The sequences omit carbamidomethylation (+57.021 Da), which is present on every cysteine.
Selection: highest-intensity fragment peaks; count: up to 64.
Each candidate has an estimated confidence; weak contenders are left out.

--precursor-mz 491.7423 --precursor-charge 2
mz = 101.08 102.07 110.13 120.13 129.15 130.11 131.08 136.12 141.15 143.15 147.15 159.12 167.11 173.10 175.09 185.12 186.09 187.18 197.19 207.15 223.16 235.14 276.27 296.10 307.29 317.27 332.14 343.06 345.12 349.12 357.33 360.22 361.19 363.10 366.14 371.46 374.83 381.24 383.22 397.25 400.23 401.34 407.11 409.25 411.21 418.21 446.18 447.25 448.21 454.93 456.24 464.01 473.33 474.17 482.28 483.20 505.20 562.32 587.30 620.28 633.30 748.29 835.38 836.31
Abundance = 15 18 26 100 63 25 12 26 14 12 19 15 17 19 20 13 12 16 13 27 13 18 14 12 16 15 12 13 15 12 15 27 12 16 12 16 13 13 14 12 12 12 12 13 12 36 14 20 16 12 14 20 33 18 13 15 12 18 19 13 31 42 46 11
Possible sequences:
1) FSDCIGRK, probability 0.99
Calculated mass: 981.4702 Da
Mass error: -0.2 ppm
Intensity explained: 32%
Measured neutral mass: 981.470 Da
Annotation: 147.15 is y1, 360.22 is y3, 473.33 is y4, 633.30 is y5, 317.27 is y5^2, 748.29 is y6, 374.83 is y6^2, 835.38 is y7, 418.21 is y7^2, 235.14 is b2, 129.15 is y1-H2O, 456.24 is y4-NH3, 332.14 is b3-H2O, 207.15 is a2

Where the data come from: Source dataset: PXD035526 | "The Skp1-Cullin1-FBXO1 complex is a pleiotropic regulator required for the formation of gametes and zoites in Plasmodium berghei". The sample was sourced from Plasmodium berghei anka. Experimental condition: strain: ANKA; extract: anti-HA co-immunoprecipitation. The fragment scans are low resolution (about ±0.5 m/z).